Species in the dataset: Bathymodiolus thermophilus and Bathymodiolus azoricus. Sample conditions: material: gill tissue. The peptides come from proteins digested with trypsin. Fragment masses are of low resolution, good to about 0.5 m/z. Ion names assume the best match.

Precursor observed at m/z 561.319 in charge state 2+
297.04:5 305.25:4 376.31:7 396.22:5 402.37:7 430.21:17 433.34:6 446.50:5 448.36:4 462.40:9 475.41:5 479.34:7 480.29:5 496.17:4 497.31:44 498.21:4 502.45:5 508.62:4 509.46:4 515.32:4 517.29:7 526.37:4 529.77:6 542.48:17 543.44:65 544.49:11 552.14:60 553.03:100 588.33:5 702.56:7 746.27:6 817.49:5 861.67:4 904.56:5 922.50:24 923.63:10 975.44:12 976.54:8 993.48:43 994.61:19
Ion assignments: 305.25 is y3 | 376.31 is y4 | 402.37 is b4-H2O | 433.34 is y8²⁺ | 475.41 is y5 | 497.31 is y10²⁺ | 517.29 is b5-NH3 | 552.14 is parent-H2O²⁺ | 588.33 is y6 | 702.56 is y7 | 746.27 is b7 | 817.49 is b8 | 922.50 is y9 | 923.63 is y9 iso1 | 975.44 is b10 | 993.48 is y10 | 994.61 is y10 iso1
Top candidate: KAGYNLVASAK
Conf.: 99%
Could also be: none
PTMs: none; Monoisotopic mass: 1120.6241 Da; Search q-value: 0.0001; Observed mass: 1120.623 Da; Order not shown by the fragments: S9-A10